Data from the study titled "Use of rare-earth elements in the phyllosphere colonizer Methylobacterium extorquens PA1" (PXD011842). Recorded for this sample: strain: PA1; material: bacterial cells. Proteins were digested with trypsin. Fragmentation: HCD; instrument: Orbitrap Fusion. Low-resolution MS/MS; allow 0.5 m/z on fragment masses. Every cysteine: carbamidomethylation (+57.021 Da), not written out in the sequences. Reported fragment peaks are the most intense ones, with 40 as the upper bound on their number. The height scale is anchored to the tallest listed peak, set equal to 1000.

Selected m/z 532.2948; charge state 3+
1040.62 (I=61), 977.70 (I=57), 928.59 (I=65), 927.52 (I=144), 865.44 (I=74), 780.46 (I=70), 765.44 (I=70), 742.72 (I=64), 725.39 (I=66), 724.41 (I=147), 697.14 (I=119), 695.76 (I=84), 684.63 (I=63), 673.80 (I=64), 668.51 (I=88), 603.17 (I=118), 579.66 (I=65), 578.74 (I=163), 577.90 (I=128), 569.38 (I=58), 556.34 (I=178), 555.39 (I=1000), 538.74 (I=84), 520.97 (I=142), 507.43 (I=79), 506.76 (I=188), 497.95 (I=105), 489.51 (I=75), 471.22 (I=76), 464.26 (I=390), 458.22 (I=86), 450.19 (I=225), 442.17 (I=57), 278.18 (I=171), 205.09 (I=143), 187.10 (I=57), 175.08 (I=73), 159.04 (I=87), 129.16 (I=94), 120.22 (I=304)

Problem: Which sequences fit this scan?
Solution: FGADKVGDHLPGLIR, very strong

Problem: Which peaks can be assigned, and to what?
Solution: 120.22 = immonium F, 175.08 = y1, 187.10 = b2-H2O, 205.09 = b2, 278.18 = y5^2, 458.22 = y4, 464.26 = b9^2, 489.51 = y9^2, 520.97 = b10^2, 538.74 = y10^2, 555.39 = y5, 556.34 = y5 M+1, 569.38 = b11^2, 603.17 = y11^2, 668.51 = y6, 695.76 = y13^2, 724.41 = y14^2, 927.52 = b9, 928.59 = b9 M+1, 977.70 = y9, 1040.62 = b10